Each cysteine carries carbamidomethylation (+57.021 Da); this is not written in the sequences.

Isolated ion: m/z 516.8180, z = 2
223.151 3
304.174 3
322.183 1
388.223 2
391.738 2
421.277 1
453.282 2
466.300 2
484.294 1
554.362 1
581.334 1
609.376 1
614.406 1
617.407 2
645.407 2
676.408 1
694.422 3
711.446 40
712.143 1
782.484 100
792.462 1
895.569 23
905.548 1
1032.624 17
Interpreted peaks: a2+ 223.151, b3-H2O+ 304.174, b3+ 322.183, y4+ 388.223, y8++ 391.738, internal PILAA 466.300, y5-NH3+ 484.294, y6+ 614.406, a6+ 617.407, b6+ 645.407, y7-NH3+ 694.422, y7+ 711.446, y8+ 782.484, y9+ 895.569, prec+ 1032.624
Proposed peptides:
- HIAPILAAAR	99%
Modified residues: none; Chemical formula: C47H81N15O11; Matched intensity: 95%; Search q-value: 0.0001; Protein match: DAGKc domain-containing protein (PDIGIT_LOCUS930, A0A9W4U354); Organism: Periconia digitata

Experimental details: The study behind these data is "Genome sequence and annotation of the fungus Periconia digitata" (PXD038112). Organism: Periconia digitata. Mycelium ground in liquid nitrogen, sequential Tris/NaCl/urea/guanidine extraction, reduction, alkylation, trypsin digestion, C18 cleanup; nanoUHPLC timsTOF Pro PASEF DDA, Aurora C18 column, 57 min gradient. The protease here was trypsin. Instrument of acquisition: timsTOF Pro.